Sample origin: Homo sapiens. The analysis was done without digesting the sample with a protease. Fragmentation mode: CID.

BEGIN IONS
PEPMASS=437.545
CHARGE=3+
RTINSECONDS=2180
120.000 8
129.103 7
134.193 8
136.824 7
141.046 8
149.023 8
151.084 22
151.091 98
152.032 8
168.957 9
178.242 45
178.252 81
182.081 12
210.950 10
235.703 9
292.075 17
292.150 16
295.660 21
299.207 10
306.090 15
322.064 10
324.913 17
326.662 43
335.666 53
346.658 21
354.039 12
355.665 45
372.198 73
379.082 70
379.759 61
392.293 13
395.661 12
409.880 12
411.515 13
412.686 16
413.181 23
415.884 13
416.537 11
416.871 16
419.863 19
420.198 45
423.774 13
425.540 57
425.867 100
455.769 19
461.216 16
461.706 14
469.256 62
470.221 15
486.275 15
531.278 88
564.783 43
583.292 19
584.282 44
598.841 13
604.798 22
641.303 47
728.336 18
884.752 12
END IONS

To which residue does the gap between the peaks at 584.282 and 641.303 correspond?
The residue matching the gap of 57.021 is glycine (G), residue mass 57.021.

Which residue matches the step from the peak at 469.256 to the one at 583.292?
The peaks are 114.036 apart, matching asparagine (N) with residue mass 114.043.

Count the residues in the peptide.
It contains 11 residues.

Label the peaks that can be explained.
b5^2+ (292.15), b6-H2O^2+ (326.66), b6^2+ (335.67), b7-NH3^2+ (355.67), b3 (372.20), b8-H2O^2+ (412.69), b8-NH3^2+ (413.18), y8-H2O^2+ (461.22), y8-NH3^2+ (461.71), b4 (469.26), y8^2+ (470.22), b5 (583.29), y4 (584.28), y5 (641.30), y6 (728.34)

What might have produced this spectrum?
RTNPNSGDFRF
Assignment confidence: 99%

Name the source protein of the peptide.
E3 ubiquitin-protein ligase RLIM (RLIM, Q9NVW2), residues 127 to 137.